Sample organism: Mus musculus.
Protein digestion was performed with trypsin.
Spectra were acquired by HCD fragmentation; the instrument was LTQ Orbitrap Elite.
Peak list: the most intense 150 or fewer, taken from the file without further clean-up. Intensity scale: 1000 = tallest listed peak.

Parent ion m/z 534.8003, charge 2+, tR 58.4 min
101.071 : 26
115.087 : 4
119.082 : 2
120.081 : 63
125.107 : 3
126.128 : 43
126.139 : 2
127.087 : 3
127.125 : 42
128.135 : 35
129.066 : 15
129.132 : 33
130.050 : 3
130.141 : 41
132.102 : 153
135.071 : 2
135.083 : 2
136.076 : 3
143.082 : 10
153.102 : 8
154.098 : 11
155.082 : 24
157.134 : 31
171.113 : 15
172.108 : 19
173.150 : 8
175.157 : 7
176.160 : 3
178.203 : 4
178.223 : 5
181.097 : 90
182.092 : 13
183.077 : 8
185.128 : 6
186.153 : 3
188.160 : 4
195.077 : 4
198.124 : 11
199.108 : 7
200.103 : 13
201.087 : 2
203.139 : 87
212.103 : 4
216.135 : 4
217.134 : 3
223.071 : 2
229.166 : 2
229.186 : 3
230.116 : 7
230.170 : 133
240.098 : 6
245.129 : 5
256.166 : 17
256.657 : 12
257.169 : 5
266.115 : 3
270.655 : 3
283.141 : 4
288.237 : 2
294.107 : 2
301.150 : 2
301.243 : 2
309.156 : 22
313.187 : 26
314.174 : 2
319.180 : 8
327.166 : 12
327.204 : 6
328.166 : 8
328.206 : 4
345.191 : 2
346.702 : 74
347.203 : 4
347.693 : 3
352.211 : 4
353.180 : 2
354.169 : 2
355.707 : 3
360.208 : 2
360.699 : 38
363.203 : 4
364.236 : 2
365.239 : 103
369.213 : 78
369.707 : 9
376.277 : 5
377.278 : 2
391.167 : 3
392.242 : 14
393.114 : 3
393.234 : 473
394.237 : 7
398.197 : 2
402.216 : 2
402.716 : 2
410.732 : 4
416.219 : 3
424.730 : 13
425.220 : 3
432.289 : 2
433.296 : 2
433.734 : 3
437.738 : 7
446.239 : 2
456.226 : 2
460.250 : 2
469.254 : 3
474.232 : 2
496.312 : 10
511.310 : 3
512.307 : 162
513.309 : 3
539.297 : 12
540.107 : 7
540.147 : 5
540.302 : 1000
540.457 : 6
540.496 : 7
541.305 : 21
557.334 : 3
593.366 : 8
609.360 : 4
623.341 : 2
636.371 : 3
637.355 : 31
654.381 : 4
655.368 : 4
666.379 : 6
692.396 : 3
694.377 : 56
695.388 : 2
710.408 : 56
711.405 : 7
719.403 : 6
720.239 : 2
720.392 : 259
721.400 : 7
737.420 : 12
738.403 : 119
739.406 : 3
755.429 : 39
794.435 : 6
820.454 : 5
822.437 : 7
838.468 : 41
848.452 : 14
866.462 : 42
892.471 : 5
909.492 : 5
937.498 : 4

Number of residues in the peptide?
Length: 7 residues.

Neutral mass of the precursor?
Computed: 1067.586 Da. Method: (m/z − 1.00728) × 2.

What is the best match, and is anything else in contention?
(tmt)-YFPTQAL
Estimated confidence: 99%

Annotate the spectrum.
132.102 y1 +L, 203.139 y2 +A, 393.234 b1 +(tmt)-Y, 540.302 b2 +F, 637.355 b3 +P, 738.403 b4 +T, 866.462 b5 +Q, 937.498 b6 +A, 185.128 y2-H2O, 313.187 y3-H2O, 314.174 y3-NH3, 720.392 b4-H2O, 848.452 b5-H2O, 365.239 a1, 512.307 a2, 609.360 a3, 710.408 a4, 838.468 a5, 171.113 int PT-CO, 172.108 int QA-CO, 181.097 int PT-H2O, 199.108 int PT, 200.103 int QA, 217.134 int FP-CO, 245.129 int FP, 283.141 int TQA-H2O, 301.150 int TQA, 309.156 int PTQ-H2O, 327.166 int PTQ, 474.232 int FPTQ, 101.071 immonium Q, 120.081 immonium F, 136.076 immonium Y, 230.170 intact tag, 126.128 reporter ion, 127.125 reporter ion, 128.135 reporter ion, 129.132 reporter ion, 130.141 reporter ion, 394.237 b1 13C, 513.309 a2 13C, 541.305 b2 13C, 711.405 a4 13C, 721.400 b4-H2O 13C, 739.406 b4 13C

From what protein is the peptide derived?
ADP/ATP translocase 1 (Slc25a4, P48962), residues 81 to 87 (shared; other genes: 2).

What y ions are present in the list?
y1 and y2.

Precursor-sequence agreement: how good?
Compared with the calculated m/z (534.8000), the error amounts to +0.6 ppm.